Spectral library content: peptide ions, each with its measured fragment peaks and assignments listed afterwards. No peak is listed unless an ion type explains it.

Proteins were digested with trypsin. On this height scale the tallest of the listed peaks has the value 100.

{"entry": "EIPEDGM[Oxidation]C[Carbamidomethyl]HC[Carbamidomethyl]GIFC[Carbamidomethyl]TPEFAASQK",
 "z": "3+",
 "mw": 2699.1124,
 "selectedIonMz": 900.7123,
 "mass_to_charge": [120.081, 129.102, 133.043, 147.113, 199.107, 215.139, 225.123, 227.102, 243.133, 262.085, 342.129, 362.202, 374.170, 433.239, 439.223, 502.155, 504.275, 516.244, 651.345, 819.999, 877.439, 978.486, 1084.450, 1116.456, 1138.516, 1197.501, 1229.490, 1285.585],
 "relInt": [7, 12, 5, 9, 19, 100, 5, 24, 12, 6, 16, 18, 6, 14, 14, 6, 12, 8, 17, 15, 74, 22, 5, 10, 18, 16, 20, 20],
 "assignment": ["Imm-F", "y1-H2O", "Imm-C(cam)", "y1", "internal-TP", "a2", "b2-H2O", "internal-PE", "b2", "internal-C[Carbamidomethyl]T", "internal-PED", "y3", "internal-PEF", "y4", "y8++", "internal-GM[Oxidation]C[Carbamidomethyl]H", "y5", "internal-PEFAA", "y6", "y21+++", "y8", "y9", "y19-CH4SO++", "y19++", "y10", "y21-CH4SO++", "y21++", "y11"]}
Confidence: 0.99

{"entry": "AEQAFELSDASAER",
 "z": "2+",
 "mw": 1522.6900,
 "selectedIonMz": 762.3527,
 "mass_to_charge": [101.071, 102.055, 120.081, 172.108, 173.092, 175.119, 183.076, 191.117, 200.102, 201.086, 219.112, 240.097, 258.108, 277.117, 301.150, 304.161, 311.134, 312.118, 329.144, 347.169, 348.154, 372.187, 375.197, 382.171, 383.155, 390.202, 400.181, 462.229, 476.213, 519.254, 533.266, 547.250, 631.270, 648.292, 653.305, 676.291, 717.314, 735.324, 848.408, 959.440, 977.450, 1124.518, 1177.537, 1195.555, 1306.583, 1323.620],
 "relInt": [20, 4, 8, 8, 16, 13, 2, 4, 15, 31, 7, 9, 10, 11, 2, 2, 12, 2, 51, 8, 8, 6, 7, 4, 2, 3, 28, 12, 4, 4, 36, 9, 2, 23, 21, 6, 4, 88, 72, 10, 87, 100, 4, 60, 8, 7],
 "assignment": ["Imm-Q", "Imm-E", "Imm-F", "internal-QA-CO", "a2", "y1", "b2-H2O", "internal-AF-CO", "internal-QA", "b2", "internal-AF", "internal-EQ-H2O", "internal-EQ", "internal-FE", "a3", "y2", "b3-H2O", "b3-NH3", "b3", "internal-QAF", "internal-AFE", "a4", "y3", "b4-H2O", "b4-NH3", "internal-FEL", "b4", "y4", "internal-EQAF", "a5", "y5", "b5", "y6-NH3", "y6", "y12-H2O++", "b6", "y7-H2O", "y7", "y8", "y9-H2O", "y9", "y10", "y11-H2O", "y11", "y12-NH3", "y12"]}
Confidence: 0.99

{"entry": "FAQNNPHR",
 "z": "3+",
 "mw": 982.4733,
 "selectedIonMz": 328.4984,
 "mass_to_charge": [101.071, 110.071, 112.087, 120.081, 158.093, 175.119, 191.118, 200.103, 205.119, 207.124, 219.113, 229.093, 235.119, 243.109, 294.167, 295.152, 310.649, 312.177, 314.146, 374.677, 383.191, 391.220, 392.203, 409.230, 410.198, 418.709, 506.246, 523.273, 620.289, 637.315, 748.348],
 "relInt": [3, 2, 1, 100, 2, 20, 13, 8, 7, 2, 3, 1, 3, 2, 1, 2, 1, 8, 1, 7, 1, 1, 2, 29, 2, 2, 2, 10, 4, 21, 3],
 "assignment": ["Imm-Q", "Imm-H", "Imm-R-NH3", "Imm-F", "y1-NH3", "y1", "a2", "internal-AQ", "y3++", "internal-PH-CO", "b2", "internal-NN", "internal-PH", "internal-QN", "y2-H2O", "y2-NH3", "y5-NH3++", "y2", "internal-AQN", "y6-NH3++", "y6++", "y3-H2O", "y3-NH3", "y3", "y7-NH3++", "y7++", "y4-NH3", "y4", "y5-NH3", "y5", "y6-NH3"]}
Confidence: 0.99

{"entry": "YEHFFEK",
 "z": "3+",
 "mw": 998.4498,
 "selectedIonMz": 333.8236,
 "mass_to_charge": [102.055, 110.071, 120.081, 129.102, 130.086, 136.076, 147.113, 239.113, 249.098, 249.123, 258.144, 267.108, 267.149, 276.155, 277.118, 285.134, 295.143, 345.174, 354.178, 396.166, 409.694, 412.161, 414.174, 418.698, 423.223, 424.185, 430.171, 432.201, 561.247, 570.291, 707.350],
 "relInt": [4, 17, 41, 22, 20, 100, 21, 4, 43, 3, 14, 16, 8, 12, 3, 5, 6, 1, 12, 17, 13, 3, 8, 1, 15, 3, 6, 1, 4, 20, 1],
 "assignment": ["Imm-E", "Imm-H", "Imm-F", "y1-H2O", "y1-NH3", "Imm-Y", "y1", "internal-EH-CO", "internal-EH-H2O", "internal-FE-CO", "y2-H2O", "internal-EH", "internal-FF-CO", "y2", "internal-FE", "internal-HF", "internal-FF", "y5-H2O++", "y5++", "internal-EHF-H2O", "y6-H2O++", "b3-H2O", "internal-EHF", "y6++", "y3", "internal-FFE", "b3", "internal-HFF", "internal-EHFF", "y4", "y5"]}
Confidence: 0.99

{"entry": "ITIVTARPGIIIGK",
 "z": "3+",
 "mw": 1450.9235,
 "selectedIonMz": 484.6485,
 "mass_to_charge": [129.102, 130.086, 147.112, 185.164, 186.123, 187.144, 197.128, 201.123, 204.134, 213.159, 215.139, 310.212, 317.217, 430.301, 513.326, 562.859, 619.400, 669.926, 697.457, 909.550, 994.632, 1022.632, 1025.643, 1107.716, 1124.711, 1135.717],
 "relInt": [40, 17, 27, 28, 18, 100, 18, 5, 68, 11, 50, 6, 41, 13, 38, 49, 39, 27, 5, 6, 4, 18, 29, 6, 21, 6],
 "assignment": ["y1-H2O", "y1-NH3", "y1", "internal-IV-CO", "y2-H2O", "a2", "b2-H2O", "internal-VT", "y2", "internal-IV", "b2", "b3-H2O", "y3", "y4", "y10++", "y11++", "y12++", "y13++", "y7", "b9", "a10", "b10", "y10", "a11", "y11", "b11"]}
Confidence: 0.99